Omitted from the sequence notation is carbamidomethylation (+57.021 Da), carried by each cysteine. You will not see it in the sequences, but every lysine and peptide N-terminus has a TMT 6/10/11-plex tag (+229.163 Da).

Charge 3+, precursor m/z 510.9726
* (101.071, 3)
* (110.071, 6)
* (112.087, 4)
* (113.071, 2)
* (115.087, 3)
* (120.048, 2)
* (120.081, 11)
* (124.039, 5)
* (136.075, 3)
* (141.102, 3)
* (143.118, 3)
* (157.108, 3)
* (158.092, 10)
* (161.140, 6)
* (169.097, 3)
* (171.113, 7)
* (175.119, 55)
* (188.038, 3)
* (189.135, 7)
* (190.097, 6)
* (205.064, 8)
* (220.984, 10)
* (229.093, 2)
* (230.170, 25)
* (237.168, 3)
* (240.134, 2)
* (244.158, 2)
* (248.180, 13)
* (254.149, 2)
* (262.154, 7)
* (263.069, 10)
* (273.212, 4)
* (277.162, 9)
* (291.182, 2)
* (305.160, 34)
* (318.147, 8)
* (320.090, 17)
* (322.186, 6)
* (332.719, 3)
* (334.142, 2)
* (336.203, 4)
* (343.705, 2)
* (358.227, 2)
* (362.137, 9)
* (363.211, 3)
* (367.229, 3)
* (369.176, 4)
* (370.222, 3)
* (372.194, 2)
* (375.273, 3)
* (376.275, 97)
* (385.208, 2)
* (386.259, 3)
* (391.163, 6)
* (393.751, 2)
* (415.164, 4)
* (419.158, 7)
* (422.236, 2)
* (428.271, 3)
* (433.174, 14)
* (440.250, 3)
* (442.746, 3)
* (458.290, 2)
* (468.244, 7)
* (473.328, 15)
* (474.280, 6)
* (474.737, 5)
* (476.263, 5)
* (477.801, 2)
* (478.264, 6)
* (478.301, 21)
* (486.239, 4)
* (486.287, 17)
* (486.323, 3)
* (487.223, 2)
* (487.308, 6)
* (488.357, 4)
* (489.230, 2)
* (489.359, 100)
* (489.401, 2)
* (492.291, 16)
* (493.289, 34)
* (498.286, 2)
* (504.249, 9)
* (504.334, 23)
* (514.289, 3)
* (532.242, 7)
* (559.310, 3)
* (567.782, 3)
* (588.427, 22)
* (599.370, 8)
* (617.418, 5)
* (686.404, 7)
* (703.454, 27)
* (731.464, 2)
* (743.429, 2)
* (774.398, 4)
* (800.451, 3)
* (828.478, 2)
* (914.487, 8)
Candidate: AGQLSGGNLQK [high]
Monoisotopic mass: 1529.8931 Da
Cleavages seen: 9 of 10
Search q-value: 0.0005
Precursor neutral mass: 1529.896 Da
Residues whose order the peaks leave open: A1-G2
Fragment ions: imm. Q = 101.071, int. GGN = 229.093, whole tag = 230.170, y2-NH3++ = 244.158, a1 = 273.212, b2 = 358.227, y1 = 376.275, a3 = 458.290, b3 = 486.287, y2-H2O = 486.323, y2-NH3 = 487.308, y2 = 504.334, b4 = 599.370, y3 = 617.418, b5 = 686.404, y4 = 731.464, b6 = 743.429, b7 = 800.451, y6-NH3 = 828.478, b8 = 914.487

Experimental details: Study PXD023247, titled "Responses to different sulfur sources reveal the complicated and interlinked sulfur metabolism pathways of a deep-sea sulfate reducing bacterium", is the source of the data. Species: Oceanidesulfovibrio marinus. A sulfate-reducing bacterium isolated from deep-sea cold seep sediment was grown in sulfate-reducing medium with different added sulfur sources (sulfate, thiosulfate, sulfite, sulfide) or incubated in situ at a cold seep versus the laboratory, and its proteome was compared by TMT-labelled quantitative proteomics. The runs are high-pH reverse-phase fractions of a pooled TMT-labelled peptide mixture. Conditions of this sample: run type: fraction series; strain: CS1; material: cells. Proteolysis was carried out with trypsin. Which instrument and fragmentation? Q Exactive Plus and HCD.